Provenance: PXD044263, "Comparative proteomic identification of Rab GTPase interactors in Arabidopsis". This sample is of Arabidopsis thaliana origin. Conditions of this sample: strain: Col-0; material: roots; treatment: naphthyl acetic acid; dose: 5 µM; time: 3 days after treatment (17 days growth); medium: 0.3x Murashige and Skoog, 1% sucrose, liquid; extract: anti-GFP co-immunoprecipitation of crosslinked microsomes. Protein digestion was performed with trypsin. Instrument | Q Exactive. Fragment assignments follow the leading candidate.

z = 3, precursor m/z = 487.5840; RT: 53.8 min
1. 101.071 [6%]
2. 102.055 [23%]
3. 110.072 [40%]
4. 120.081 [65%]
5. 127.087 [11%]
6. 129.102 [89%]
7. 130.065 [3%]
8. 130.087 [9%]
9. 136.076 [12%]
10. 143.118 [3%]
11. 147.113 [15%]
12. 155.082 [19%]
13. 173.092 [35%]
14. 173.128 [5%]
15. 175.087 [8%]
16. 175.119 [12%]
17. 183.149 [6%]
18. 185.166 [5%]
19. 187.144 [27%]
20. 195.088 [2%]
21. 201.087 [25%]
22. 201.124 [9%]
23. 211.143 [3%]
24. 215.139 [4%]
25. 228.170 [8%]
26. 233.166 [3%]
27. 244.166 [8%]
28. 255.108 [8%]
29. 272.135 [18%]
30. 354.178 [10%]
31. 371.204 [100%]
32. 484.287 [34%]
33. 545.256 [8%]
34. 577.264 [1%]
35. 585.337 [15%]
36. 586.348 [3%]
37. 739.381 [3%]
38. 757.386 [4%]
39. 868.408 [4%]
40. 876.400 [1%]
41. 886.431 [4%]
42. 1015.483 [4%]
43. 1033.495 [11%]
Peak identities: 175.119 y1 +R | 272.135 y2 +N(-nh3) | 371.204 y3 +V | 484.287 y4 +L | 585.337 y5 +T | 757.386 y7 +GD | 886.431 y8 +E | 1033.495 y9 +F | 201.087 b2 +AE | 876.400 b8 | 255.108 y2-NH3 | 354.178 y3-NH3 | 739.381 y7-H2O | 868.408 y8-H2O | 1015.483 y9-H2O | 173.092 a2 | 187.144 int TL-CO | 215.139 int TL | 228.170 int VK | 102.055 imm E | 120.081 imm F
ID: AEVKFEGDTLVN(-nh3)R - 0.75
Precursor neutral mass: 1459.730 Da